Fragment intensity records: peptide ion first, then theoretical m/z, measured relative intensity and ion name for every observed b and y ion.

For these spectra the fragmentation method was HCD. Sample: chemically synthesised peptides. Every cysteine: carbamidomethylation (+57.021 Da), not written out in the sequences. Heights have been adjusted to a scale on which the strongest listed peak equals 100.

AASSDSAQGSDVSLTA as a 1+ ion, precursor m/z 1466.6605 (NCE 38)
> 143.0815 65 b_2
> 191.1026 23 y_2
> 230.1135 100 b_3
> 317.1456 17 b_4
> 432.1725 78 b_5
> 519.2045 88 b_6
> 590.2416 34 b_7
> 718.3002 17 b_8

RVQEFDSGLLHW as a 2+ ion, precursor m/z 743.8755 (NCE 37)
> 205.0972 15 y_1
> 256.1768 3 b_2
> 342.1561 88 y_2
> 384.2354 4 b_3
> 388.1903 1 b_6++
> 431.7063 2 b_7++
> 455.2401 5 y_3
> 460.2170 1 b_8++
> 513.2780 10 b_4
> 516.7591 1 b_9++
> 641.8306 6 b_11++
> 660.3464 7 b_5
> 712.3777 3 y_6
> 775.3734 57 b_6
> 862.4053 4 b_7
> 919.4268 64 b_8
> 974.4730 1 y_8
> 1032.5109 91 b_9
> 1145.5950 100 b_10
> 1282.6538 3 b_11

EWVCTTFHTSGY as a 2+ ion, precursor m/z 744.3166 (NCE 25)
> 182.0812 15 y_1
> 239.1026 12 y_2
> 316.1292 50 b_2
> 326.1347 3 y_3
> 415.1976 11 b_3
> 427.1823 4 y_4
> 537.2215 15 y_9++
> 564.2413 20 y_5
> 586.7557 12 y_10++
> 679.7953 2 y_11++
> 711.3097 16 y_6
> 812.3574 28 y_7
> 913.4050 48 y_8
> 1061.4509 2 b_8
> 1073.4357 100 y_9
> 1162.4987 3 b_9
> 1172.5040 55 y_10
> 1306.5521 2 b_11

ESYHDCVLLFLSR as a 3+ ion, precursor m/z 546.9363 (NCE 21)
> 175.1190 2 y_1
> 188.1212 1 y_3++
> 217.0819 1 b_2
> 261.6554 13 y_4++
> 262.1510 13 y_2
> 318.1974 15 y_5++
> 374.7394 7 y_6++
> 375.2350 34 y_3
> 396.6345 3 b_6++
> 424.2737 1 y_7++
> 446.1687 15 b_7++
> 502.7108 26 b_8++
> 504.2890 1 y_8++
> 517.2042 1 b_4
> 522.3035 100 y_4
> 559.2527 14 b_9++
> 630.3319 1 y_10++
> 632.2311 1 b_5
> 632.7870 4 b_10++
> 635.3875 76 y_5
> 689.3290 1 b_11++
> 711.8635 2 y_11++
> 732.8450 1 b_12++
> 748.4716 19 y_6
> 755.3796 1 y_12++
> 792.2617 5 b_6
> 847.5400 1 y_7
> 891.3301 28 b_7
> 1004.4142 22 b_8
> 1117.4983 6 b_9
> 1264.5667 1 b_10

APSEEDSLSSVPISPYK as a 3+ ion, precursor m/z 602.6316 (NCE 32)
> 147.1128 6 y_1
> 169.0972 7 b_2
> 256.1292 3 b_3
> 310.1761 3 y_2
> 352.7025 38 y_6++
> 407.2289 27 y_3
> 494.2609 26 y_4
> 514.2144 3 b_5
> 607.3450 9 y_5
> 629.2413 8 b_6
> 704.3978 100 y_6
> 716.2733 13 b_7
> 829.3574 10 b_8
> 890.4982 3 y_8
> 977.5302 3 y_9

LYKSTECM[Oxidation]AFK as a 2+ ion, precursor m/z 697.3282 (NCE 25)
> 147.1128 10 y_1
> 277.1547 15 b_2
> 294.1812 6 y_2
> 405.2496 11 b_3
> 492.2816 11 b_4
> 559.2545 100 y_9++
> 640.7861 39 y_10++
> 672.2844 10 y_5
> 801.3270 5 y_6
> 902.3746 21 y_7
> 989.4067 70 y_8
> 1100.4751 4 b_9
> 1117.5016 28 y_9
> 1247.5435 5 b_10

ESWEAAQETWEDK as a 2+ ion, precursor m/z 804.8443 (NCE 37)
> 147.1128 39 y_1
> 217.0819 18 b_2
> 262.1397 100 y_2
> 391.1823 51 y_3
> 403.1612 30 b_3
> 532.2038 15 b_4
> 577.2617 90 y_4
> 674.2780 12 b_6
> 678.3093 85 y_5
> 807.3519 47 y_6
> 935.4105 24 y_7
> 1006.4476 62 y_8
> 1077.4847 63 y_9
> 1206.5273 29 y_10

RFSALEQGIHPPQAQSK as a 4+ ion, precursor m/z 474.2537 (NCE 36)
> 147.1128 12 y_1
> 234.1448 15 y_2
> 288.1686 1 b_5++
> 304.1768 3 b_2
> 329.6796 2 y_6++
> 362.2034 3 y_3
> 378.2060 11 y_7++
> 391.2088 24 b_3
> 433.2405 11 y_4
> 445.2299 3 b_8++
> 446.7354 11 y_8++
> 462.2459 100 b_4
> 531.7881 7 y_10++
> 561.2991 2 y_5
> 575.3300 55 b_5
> 595.8174 2 y_11++
> 658.3519 19 y_6
> 660.3387 4 y_12++
> 704.3726 16 b_6
> 755.4046 78 y_7
> 874.4474 2 b_16++
> 892.4636 4 y_8

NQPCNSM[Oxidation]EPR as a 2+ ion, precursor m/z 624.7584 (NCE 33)
> 175.1190 5 y_1
> 243.1088 24 b_2
> 272.1717 26 y_2
> 401.2143 5 y_3
> 503.7077 100 y_8++
> 635.2817 6 y_5
> 749.3246 8 y_6
> 909.3553 6 y_7
> 1006.4081 95 y_8